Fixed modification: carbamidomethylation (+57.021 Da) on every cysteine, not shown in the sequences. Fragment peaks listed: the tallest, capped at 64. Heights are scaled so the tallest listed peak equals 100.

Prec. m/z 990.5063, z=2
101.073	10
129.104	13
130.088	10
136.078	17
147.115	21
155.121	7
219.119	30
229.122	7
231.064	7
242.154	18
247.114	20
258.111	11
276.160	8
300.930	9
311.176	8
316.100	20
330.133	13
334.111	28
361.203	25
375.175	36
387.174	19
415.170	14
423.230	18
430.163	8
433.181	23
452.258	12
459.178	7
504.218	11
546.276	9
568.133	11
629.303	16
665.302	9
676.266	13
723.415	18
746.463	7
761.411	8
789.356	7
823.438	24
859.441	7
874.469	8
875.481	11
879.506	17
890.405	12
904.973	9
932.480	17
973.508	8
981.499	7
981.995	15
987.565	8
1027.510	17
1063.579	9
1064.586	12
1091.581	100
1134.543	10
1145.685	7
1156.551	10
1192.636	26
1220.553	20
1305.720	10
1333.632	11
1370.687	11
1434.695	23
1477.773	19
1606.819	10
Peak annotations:
y1 +K: 147.115
y2 +E: 276.160
y3 +F: 423.230
y6 +PLI: 746.463
y10: 1145.685
y13^2 +SSW[Oxidation]: 761.411
y15^2 +VE: 875.481
b2 +DD: 231.064
b3 +V: 330.133
b4 +E: 459.178
y1-H2O: 129.104
y1-NH3: 130.088
parent-H2O^2: 981.499
parent-NH3^2: 981.995
Interpretation: DDVESSW[Oxidation]SGVRPLIFEK (40%)

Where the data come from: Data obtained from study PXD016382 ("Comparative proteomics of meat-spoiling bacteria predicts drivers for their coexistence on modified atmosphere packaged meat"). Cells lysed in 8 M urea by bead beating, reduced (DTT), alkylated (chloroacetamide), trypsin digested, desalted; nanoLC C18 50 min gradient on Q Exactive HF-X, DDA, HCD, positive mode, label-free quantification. The sample: material: bacterial cells; medium: meat simulation medium; time: exponential growth phase. Cleaved with trypsin. Spectra were acquired by HCD fragmentation; the instrument was Q Exactive HF-X.